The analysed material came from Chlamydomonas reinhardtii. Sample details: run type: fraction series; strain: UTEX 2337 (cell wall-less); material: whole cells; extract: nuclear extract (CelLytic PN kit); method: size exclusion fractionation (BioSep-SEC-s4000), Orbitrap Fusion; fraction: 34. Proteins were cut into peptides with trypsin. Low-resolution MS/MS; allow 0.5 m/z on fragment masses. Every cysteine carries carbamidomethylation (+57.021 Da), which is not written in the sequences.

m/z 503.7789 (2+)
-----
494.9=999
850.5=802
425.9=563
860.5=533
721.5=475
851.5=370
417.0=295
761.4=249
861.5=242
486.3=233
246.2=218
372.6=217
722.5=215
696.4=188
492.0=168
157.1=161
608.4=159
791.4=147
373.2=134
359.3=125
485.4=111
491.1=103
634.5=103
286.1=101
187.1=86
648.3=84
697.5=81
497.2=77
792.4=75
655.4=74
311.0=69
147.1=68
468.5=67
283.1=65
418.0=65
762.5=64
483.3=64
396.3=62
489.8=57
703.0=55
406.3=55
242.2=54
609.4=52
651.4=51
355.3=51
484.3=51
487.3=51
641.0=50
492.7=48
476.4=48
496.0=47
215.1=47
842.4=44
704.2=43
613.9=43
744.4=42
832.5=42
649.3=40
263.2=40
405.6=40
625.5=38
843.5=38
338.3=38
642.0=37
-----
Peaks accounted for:
y1	147.1
y2	246.2
y3	359.3
y5	634.5
y6	721.5
y7	850.5
y7^2	425.9
b2	157.1
b3	286.1
b4	373.2
b6	648.3
b7	761.4
b8	860.5
y7-18^2	417.0
b4-18	355.3
b5-18	483.3
b7-17	744.4
b8-18	842.4
parent-18^2	494.9
b6 13C	649.3
y6 13C	722.5
b7 13C	762.5
y7 13C	851.5
b8 13C	861.5
Rank 1: GVESQFLVK
Certainty: 99%
Modified residues: none; Chemical formula: C46H75N11O14; Share of listed intensity explained: 66%; Bonds covered: 6 of 8; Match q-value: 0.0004; Protein match: Uncharacterized protein (CHLRE_02g143367v5, A0A2K3E4J9); Protein positions: 217-225; Observed mass: 1005.543 Da; Order not shown by the fragments: G1-V2, Q5-F6